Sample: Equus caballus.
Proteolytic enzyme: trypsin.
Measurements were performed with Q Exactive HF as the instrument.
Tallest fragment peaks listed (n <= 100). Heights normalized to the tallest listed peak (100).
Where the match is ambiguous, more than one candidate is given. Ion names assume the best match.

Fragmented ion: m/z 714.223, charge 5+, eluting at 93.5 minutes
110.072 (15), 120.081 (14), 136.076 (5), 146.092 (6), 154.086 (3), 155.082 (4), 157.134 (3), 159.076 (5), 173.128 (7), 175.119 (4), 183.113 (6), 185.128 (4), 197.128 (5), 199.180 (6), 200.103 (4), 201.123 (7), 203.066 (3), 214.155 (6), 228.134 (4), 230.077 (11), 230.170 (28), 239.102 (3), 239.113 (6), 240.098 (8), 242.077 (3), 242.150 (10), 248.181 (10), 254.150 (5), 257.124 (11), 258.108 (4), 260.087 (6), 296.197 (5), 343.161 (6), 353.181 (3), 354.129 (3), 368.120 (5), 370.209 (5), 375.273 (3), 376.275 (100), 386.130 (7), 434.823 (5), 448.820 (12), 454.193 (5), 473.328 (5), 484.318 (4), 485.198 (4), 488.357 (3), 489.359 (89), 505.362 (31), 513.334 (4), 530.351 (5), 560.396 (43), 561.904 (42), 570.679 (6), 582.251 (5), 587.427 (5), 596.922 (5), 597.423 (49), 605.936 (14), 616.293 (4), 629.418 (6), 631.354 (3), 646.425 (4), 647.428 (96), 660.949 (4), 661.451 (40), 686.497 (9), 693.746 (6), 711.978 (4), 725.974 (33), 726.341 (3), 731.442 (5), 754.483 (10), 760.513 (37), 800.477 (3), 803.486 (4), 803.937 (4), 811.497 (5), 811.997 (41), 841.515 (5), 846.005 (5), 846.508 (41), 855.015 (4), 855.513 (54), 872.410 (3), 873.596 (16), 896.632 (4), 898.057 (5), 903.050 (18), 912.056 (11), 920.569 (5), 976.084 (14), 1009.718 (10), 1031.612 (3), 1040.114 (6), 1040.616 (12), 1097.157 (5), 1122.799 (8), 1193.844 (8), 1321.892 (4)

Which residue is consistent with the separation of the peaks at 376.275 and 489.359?
The interval measures 113.084 and matches leucine or isoleucine (L/I), residue mass 113.084.

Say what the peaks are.
376.275 [y(1) +K(+229.16)] | 489.359 [y(2) +L] | 560.396 [y(3) +A] | 647.428 [y(4) +S] | 760.513 [y(5) +I] | 873.596 [y(6) +I] | 530.351 [y(8)^2+ +SV] | 587.427 [b(1) +(+229.16)-K(+229.16)] | 686.497 [b(2) +V] | 896.632 [b(4) +PI] | 448.820 [b(4)^2+] | 1009.718 [b(5) +L] | 505.362 [b(5)^2+] | 1122.799 [b(6) +L] | 561.904 [b(6)^2+] | 1193.844 [b(7) +A] | 597.423 [b(7)^2+] | 1321.892 [b(8) +Q] | 661.451 [b(8)^2+] | 725.974 [b(9)^2+ +E] | 754.483 [b(10)^2+ +G] | 811.997 [b(11)^2+ +D] | 855.513 [b(12)^2+ +S] | 912.056 [b(13)^2+ +L] | 976.084 [b(14)^2+ +Q] | 1040.114 [b(15)^2+ +Q] | 629.418 [y(4)-H2O] | 803.486 [b(11)-NH3^2+] | 846.508 [b(12)-H2O^2+] | 903.050 [b(13)-H2O^2+] | 157.134 [int(LA-CO)] | 159.076 [int(SA)] | 173.128 [int(SL-CO)] | 183.113 [int(SL-H2O)] | 185.128 [int(LA)] | 197.128 [int(VP)] | 200.103 [int(AQ)] | 201.123 [int(SL)] | 203.066 [int(DS)] | 214.155 [int(LQ-CO)] | 228.134 [int(LN)] | 230.077 [int(ND)] | 240.098 [int(QE-H2O)] | 242.077 [int(GDS-H2O)] | 242.150 [int(LQ)] | 257.124 [int(QQ)] | 258.108 [int(QE)] | 260.087 [int(GDS)] | 343.161 [int(LND)] | 370.209 [int(LQQ)] | 230.170 [intact tag] | 1040.616 [b(15)^2+ 13C]

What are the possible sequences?
(+229.16)-K(+229.16)VPILLAQEGDSLQQLNDSSVIISALK(+229.16) [firm]

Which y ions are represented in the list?
y1, y2, y3, y4, y5, y6 and y8.

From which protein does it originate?
Prostaglandin E synthase 2 (A0A9L0RCU6), residues 119 to 145.

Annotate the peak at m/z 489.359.
That's y(2) at m/z 489.359, in other words the last 2 residues (LK), charge 1+.